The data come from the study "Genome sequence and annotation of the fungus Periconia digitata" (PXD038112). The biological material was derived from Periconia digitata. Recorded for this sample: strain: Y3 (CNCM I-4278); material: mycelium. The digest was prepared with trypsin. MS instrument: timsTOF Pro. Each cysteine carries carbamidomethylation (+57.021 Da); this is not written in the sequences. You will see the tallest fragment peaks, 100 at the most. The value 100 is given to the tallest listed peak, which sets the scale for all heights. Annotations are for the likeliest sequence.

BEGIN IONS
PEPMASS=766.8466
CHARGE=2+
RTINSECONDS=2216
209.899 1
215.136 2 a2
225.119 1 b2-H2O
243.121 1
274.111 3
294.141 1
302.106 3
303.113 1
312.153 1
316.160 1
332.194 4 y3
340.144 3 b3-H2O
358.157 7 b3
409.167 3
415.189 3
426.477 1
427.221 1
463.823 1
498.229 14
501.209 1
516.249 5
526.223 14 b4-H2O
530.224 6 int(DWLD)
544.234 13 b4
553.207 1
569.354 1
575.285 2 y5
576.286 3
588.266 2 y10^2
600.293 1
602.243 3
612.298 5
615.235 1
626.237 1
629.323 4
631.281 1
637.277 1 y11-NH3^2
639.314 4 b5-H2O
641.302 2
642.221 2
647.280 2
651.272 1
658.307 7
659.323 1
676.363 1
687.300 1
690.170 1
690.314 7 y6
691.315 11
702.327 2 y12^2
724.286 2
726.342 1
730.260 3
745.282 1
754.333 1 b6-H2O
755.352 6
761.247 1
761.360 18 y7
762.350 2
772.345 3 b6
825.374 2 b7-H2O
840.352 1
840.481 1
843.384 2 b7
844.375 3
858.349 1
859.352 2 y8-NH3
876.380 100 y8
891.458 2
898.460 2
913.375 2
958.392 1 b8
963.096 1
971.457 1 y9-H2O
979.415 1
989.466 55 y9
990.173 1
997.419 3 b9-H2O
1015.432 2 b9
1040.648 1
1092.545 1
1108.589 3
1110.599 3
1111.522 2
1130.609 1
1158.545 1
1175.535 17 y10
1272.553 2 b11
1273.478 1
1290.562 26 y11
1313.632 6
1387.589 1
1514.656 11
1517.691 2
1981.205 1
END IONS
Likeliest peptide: EIDWLDADGWANK
Chance of being right: 0.99
Formula: C69H97N17O23 | Monoisotopic mass: 1531.6943 Da | Mass error: -10.2 ppm | Source protein: ATP-dependent 6-phosphofructokinase (PDIGIT_LOCUS13410, A0A9W4XTN0) | Position in protein: 458-470 | Organism: Periconia digitata | Stretches of unproven order: N12-K13